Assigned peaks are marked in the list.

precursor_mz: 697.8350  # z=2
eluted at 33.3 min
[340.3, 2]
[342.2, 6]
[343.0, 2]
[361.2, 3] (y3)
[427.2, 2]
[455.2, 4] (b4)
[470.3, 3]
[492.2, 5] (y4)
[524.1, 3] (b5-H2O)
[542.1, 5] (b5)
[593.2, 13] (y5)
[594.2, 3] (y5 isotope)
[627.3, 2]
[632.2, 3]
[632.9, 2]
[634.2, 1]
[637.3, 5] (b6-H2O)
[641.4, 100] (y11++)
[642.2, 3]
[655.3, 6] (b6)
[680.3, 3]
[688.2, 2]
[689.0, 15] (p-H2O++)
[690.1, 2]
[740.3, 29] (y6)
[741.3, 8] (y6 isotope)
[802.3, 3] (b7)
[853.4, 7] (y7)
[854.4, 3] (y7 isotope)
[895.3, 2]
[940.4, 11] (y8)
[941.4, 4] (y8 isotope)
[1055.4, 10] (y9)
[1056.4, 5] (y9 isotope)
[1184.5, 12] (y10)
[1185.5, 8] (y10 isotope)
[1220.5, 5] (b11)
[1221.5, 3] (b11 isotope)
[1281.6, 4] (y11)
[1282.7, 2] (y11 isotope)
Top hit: IPEDSIFTMADR (secure)
Calculated mass: 1393.6548 Da
Mass error: +0.5 ppm
Matched intensity: 89%
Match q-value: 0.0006
Taxon: Homo sapiens
Measured neutral mass: 1393.655 Da

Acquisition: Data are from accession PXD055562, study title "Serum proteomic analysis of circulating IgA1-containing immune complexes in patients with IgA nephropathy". The sample was sourced from Homo sapiens. Conditions of this sample: material: blood serum; extract: monomeric IgA1 fraction. Proteins were subjected to digestion with trypsin. MS/MS acquired on LTQ Orbitrap Velos. Fragment tolerance: 0.5 m/z.